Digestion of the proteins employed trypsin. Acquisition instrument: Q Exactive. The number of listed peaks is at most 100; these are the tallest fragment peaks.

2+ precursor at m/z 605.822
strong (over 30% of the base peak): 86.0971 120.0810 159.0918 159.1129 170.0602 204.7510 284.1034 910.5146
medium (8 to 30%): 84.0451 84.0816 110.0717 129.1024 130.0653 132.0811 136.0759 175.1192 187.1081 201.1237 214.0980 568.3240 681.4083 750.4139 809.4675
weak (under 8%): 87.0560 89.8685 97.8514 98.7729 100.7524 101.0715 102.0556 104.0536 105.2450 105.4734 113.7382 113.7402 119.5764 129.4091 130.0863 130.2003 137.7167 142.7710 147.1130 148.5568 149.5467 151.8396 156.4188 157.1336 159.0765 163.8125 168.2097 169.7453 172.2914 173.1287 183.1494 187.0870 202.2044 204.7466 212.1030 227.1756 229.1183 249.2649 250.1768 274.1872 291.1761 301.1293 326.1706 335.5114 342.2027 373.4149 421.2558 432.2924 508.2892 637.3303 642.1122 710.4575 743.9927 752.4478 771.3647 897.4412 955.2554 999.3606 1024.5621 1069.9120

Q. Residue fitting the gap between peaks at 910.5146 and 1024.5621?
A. Measured gap 114.0475 versus residue mass 114.0429: a match to asparagine (N).

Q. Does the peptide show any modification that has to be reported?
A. The answer is no.

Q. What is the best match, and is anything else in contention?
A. WNTGALFFVR - confident, 99%

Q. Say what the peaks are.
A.
- Imm-W, 159.09
- Imm-L/I, 86.10
- b2-NH3, 284.10
- Imm-F, 120.08
- y8, 910.51
- y1, 175.12
- y5, 681.41
- y4, 568.32
- y7, 809.47
- b2, 301.13
- y6, 752.45
- y9, 1024.56
- y2, 274.19
- Imm-N, 87.06
- y3, 421.26
- internal-TG, 159.08

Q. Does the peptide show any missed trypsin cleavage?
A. It has none.

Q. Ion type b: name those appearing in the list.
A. b2.

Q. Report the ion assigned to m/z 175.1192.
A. m/z 175.1192 is y1: the last residue (R), charge 1+.